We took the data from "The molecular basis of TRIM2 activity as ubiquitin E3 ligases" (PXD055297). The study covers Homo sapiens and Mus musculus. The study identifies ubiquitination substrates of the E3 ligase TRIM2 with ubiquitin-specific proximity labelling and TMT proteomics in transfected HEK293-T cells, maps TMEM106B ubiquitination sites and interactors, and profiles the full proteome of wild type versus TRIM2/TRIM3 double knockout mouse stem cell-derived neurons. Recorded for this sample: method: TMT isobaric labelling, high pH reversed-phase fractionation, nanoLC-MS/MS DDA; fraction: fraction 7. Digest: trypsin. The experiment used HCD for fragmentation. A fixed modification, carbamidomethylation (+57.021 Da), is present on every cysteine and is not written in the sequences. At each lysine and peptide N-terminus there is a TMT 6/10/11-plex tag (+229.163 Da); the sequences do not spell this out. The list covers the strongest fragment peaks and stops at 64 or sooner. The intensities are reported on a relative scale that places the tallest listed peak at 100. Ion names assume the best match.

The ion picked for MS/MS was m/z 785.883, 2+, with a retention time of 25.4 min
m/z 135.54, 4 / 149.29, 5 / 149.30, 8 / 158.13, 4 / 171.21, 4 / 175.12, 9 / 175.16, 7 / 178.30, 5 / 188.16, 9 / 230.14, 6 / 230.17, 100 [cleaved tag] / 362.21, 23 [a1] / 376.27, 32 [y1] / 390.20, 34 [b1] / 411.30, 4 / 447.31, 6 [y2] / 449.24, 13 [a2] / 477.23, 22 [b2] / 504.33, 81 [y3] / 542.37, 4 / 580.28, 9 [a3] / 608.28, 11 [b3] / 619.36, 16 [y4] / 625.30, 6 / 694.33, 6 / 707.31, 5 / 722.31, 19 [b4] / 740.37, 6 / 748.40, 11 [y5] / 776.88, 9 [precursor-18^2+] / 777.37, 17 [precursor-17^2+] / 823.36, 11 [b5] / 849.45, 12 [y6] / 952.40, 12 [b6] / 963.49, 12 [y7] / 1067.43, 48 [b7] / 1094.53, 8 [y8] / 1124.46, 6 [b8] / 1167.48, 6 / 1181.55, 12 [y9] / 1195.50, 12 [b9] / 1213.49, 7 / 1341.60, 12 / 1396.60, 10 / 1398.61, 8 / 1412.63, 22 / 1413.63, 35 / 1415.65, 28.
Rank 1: CSMNTEDGAK
Certainty: high, 99%
Modified residues: only the fixed ones | Chemical formula: C57[13C]8H109N15[15N]2O23S2 | Cleavages seen: 9 of 9 | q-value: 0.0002 | Measured neutral mass: 1569.751 Da | Order taken from the database: none